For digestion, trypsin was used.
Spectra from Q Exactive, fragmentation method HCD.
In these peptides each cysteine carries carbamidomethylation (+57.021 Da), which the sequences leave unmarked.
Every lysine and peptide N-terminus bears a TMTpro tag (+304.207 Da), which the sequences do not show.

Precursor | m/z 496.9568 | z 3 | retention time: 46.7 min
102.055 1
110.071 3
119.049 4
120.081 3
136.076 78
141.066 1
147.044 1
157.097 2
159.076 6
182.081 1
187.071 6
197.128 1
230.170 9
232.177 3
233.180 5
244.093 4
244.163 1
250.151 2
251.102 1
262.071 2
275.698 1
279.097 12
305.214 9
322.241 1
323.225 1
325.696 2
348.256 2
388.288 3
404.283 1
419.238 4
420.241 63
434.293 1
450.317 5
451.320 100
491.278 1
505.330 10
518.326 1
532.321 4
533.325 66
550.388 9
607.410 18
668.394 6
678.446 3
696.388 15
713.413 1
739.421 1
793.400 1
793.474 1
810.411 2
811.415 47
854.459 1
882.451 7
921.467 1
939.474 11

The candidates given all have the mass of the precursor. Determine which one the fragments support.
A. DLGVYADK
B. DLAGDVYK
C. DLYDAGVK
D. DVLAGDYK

Best fit: C

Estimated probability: 99%
Explained peaks: 136.076 (imm. Y); 157.097 (GV internal); 159.076 (DA-CO internal); 187.071 (DA internal); 244.093 (DAG internal); 251.102 (YD-CO internal); 275.698 (y2++); 279.097 (YD internal); 305.214 (tag ion); 420.241 (b1+); 434.293 (y1-NH3+); 451.320 (y1+); 491.278 (precursor-NH3+++); 505.330 (a2+); 533.325 (b2+); 550.388 (y2+); 607.410 (y3+); 668.394 (a3+); 678.446 (y4+); 696.388 (b3+); 793.400 (b4-H2O+); 793.474 (y5+); 811.415 (b4+); 854.459 (a5+); 882.451 (b5+); 921.467 (b6-H2O+); 939.474 (b6+)